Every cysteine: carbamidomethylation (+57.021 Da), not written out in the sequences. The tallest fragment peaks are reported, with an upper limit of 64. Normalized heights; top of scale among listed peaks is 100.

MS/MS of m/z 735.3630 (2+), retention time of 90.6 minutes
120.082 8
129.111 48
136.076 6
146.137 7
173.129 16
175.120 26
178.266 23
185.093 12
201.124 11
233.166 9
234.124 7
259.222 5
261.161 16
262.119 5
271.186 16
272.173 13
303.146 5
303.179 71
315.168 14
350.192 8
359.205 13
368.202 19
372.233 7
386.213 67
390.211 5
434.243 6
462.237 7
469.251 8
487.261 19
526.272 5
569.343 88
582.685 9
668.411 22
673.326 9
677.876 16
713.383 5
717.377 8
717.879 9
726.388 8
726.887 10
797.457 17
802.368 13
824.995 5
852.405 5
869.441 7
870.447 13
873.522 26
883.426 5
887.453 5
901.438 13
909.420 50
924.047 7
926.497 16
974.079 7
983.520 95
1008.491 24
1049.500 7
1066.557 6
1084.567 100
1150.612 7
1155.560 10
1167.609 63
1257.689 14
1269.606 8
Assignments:
- y1, 175.120
- y3, 303.179
- y4, 390.211
- y8, 852.405
- y9, 909.420
- y10, 1008.491
- y11, 1155.560
- y12, 1269.606
- b2, 201.124
- b3, 315.168
- b4, 462.237
- a2, 173.129
- a4, 434.243
- immonium F, 120.082
- immonium Y, 136.076
Possible sequences: {"SINFVGNNAYSAGR": "99%"}
Formula: C63H96N20O21 | Cleavage: one end was not made by the enzyme

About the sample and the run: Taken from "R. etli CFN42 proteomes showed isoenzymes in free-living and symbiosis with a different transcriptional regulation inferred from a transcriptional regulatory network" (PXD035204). The sample was obtained from Rhizobium etli CFN 42. Sample details: strain: CFN42; material: bacteroids from root nodules; setting: symbiosis with Phaseolus vulgaris; time: 18 days post-inoculation. Cleavage enzyme: trypsin. Mass spectrometer: LTQ. Fragmentation method: HCD.